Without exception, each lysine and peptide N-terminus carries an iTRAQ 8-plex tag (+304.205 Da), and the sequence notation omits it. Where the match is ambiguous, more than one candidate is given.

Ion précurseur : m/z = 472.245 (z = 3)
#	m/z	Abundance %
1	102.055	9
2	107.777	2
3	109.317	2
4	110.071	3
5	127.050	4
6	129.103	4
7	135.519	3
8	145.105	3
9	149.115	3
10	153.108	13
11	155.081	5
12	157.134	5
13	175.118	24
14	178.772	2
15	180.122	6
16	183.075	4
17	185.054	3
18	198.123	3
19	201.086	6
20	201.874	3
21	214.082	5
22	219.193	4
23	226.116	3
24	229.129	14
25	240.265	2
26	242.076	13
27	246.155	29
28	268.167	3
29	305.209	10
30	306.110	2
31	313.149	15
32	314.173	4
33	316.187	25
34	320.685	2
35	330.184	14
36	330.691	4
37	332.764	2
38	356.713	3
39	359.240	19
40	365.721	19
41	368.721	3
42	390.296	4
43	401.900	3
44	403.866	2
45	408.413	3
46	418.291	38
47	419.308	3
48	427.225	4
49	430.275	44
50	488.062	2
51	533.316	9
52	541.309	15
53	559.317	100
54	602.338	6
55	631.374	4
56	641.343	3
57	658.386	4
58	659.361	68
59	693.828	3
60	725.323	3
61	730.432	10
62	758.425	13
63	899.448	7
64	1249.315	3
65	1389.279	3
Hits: {"IDS[Phospho]GVEAIAR": "99%"}
Molecular formula: C50[13C]7H100N16[15N]O22P; Calculated monoisotopic mass: 1413.7172 Da; Bond coverage: 8 of 9; Protein's organism: Phaeodactylum tricornutum; Residues the ladder does not order: S3-G4
Ion assignments:
- 559.317: y5
- 659.361: b4-H3PO4
- 430.275: y4
- 418.291: b1
- 246.155: y2
- 175.118: y1
- 359.240: y3
- 541.309: y5-H2O
- 229.129: y2-NH3
- 758.425: b5-H3PO4
- 305.209: whole tag
- 102.055: Imm-E
- 533.316: b2
- 899.448: y9-H3PO4
- 201.086: EA internal
- 602.338: b3-H3PO4
- 180.122: y3++
- 183.075: EA-H2O internal
- 658.386: y6
- 390.296: a1

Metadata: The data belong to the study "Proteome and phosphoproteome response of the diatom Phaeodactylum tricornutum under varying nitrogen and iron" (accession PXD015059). Organism: Phaeodactylum tricornutum. The sample: material: cells. Cleavage enzyme: trypsin. For these measurements the instrument was LTQ Orbitrap Velos.